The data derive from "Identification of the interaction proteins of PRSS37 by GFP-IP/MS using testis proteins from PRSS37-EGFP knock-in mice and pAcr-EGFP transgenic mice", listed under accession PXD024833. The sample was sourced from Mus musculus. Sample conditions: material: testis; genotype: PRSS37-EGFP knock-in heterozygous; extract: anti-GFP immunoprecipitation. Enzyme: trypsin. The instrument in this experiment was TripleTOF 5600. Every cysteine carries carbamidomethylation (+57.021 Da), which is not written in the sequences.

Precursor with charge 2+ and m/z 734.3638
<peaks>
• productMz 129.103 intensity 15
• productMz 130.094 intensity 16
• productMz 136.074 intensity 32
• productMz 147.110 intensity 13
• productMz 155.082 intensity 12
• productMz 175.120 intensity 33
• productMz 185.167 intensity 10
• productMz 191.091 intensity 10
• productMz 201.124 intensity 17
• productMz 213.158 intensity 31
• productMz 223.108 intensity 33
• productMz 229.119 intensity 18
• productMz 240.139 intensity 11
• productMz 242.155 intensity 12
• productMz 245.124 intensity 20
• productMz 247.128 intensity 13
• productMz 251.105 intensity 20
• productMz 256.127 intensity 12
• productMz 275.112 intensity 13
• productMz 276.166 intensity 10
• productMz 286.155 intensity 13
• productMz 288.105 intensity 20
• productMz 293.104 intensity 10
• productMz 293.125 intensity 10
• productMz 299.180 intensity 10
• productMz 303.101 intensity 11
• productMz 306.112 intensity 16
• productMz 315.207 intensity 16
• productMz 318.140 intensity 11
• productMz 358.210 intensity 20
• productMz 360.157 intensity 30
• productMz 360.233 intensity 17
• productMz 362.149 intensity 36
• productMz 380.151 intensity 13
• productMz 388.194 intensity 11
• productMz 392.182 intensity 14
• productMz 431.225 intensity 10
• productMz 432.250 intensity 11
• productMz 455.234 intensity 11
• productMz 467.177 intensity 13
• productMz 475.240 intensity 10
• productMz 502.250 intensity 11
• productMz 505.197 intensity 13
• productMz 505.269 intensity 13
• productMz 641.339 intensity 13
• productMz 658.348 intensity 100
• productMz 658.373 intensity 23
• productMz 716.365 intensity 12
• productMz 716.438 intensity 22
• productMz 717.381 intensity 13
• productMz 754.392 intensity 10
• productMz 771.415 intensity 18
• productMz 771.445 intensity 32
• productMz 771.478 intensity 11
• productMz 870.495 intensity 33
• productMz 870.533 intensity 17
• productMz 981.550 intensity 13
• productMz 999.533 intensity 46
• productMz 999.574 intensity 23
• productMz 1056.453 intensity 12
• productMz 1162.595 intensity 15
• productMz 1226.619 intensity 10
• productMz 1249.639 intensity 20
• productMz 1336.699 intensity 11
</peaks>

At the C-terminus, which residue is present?
Residue: arginine (R).

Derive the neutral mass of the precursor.
By the relation M = (m/z − 1.00728) × 2, M is 1466.713 Da.

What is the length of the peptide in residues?
The peptide has 13 residues.

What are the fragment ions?
| m/z | ion |
|---|---|
| 175.120 | y1 +R |
| 658.348 | y6 |
| 771.445 | y7 +L |
| 870.495 | y8 +V |
| 999.533 | y9 +E |
| 1162.595 | y10 +Y |
| 1249.639 | y11 +S |
| 1336.699 | y12 +S |
| 306.112 | b3 +MSS |
| 286.155 | y2-18 |
| 981.550 | y9-18 |
| 288.105 | b3-18 |
| 256.127 | int(PGT) |
| 392.182 | int(YEV) |
| 467.177 | int(SSYE) |
| 136.074 | imm(Y) |

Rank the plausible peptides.
MSSYEVLPGTVER, probability 99%

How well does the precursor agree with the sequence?
The calculated m/z is 734.3610, so the error is +3.8 ppm.